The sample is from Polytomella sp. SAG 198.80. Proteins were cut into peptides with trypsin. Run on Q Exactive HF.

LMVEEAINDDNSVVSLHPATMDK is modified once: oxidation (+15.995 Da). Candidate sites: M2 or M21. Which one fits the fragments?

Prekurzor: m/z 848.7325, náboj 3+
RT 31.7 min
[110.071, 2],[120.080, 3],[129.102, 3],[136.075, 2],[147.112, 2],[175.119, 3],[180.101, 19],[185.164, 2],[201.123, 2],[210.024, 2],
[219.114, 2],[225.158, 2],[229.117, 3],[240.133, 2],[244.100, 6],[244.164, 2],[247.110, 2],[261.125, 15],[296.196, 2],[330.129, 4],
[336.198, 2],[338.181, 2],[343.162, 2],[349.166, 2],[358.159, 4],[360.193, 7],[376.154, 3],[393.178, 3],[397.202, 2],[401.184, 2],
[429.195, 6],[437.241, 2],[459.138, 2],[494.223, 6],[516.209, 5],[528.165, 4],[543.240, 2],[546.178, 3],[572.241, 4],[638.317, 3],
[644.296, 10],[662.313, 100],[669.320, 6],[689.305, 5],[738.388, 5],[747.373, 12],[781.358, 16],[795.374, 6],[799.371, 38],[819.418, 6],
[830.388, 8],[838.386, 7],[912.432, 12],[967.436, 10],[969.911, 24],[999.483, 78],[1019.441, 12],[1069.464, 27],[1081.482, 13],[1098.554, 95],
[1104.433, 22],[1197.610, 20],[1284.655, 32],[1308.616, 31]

The evidence from y6 at 662.313, y9 at 999.483 and y10 at 1098.554 fits M2 and not M21. Modification site M2, peptide LM(ox)VEEAINDDNSVVSLHPATMDK.

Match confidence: high
Labelled peaks: 110.071 -> imm. H, 129.102 -> y1-H2O, 147.112 -> y1, 201.123 -> internal SL, 219.114 -> internal M(ox)V-CO, 229.117 -> internal VE, 247.110 -> internal M(ox)V, 261.125 -> b2, 296.196 -> b3-CH4SO, 330.129 -> internal EEA, 338.181 -> internal SLH, 343.162 -> internal IND, 358.159 -> internal VEE, 360.193 -> b3, 376.154 -> y3-NH3, 393.178 -> y3, 401.184 -> internal PATM, 429.195 -> internal VEEA, 494.223 -> y4, 516.209 -> internal PATMD, 662.313 -> y6, 781.358 -> y7-H2O, 799.371 -> y7, 999.483 -> y9, 1098.554 -> y10, 1284.655 -> y12